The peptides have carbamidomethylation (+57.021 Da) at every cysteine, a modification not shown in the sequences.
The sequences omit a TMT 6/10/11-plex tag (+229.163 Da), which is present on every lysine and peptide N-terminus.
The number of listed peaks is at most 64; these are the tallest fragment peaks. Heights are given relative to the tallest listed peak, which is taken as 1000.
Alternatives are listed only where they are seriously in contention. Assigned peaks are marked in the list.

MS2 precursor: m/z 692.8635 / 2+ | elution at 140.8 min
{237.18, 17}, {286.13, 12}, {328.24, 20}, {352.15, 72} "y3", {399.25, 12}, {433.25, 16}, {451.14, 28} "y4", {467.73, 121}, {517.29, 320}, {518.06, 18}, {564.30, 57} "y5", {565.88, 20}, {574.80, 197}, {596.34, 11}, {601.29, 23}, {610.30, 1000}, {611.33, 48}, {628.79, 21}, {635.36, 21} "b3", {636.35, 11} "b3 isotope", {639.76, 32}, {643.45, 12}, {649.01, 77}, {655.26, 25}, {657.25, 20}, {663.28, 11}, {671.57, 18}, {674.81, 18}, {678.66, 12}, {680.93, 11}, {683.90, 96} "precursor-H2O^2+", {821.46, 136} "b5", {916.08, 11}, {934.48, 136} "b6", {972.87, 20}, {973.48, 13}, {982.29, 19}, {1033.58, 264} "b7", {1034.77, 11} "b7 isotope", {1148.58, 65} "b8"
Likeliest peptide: EFESVLVDAF (0.99)
PTMs: only the fixed ones | Theoretical neutral mass: 1383.7125 Da | Error: -0.0 ppm | Intensity explained: 29% | Backbone bonds with an ion: 5 of 9 | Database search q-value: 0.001 | Precursor neutral mass: 1383.712 Da | Cleavage: one end was not made by the enzyme

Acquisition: The specimen is from Homo sapiens. Conditions of this sample: fraction: 18. Digestion was done with trypsin. Instrument = Orbitrap Fusion Lumos; fragmentation = CID. Fragment m/z values are accurate only to about 0.5.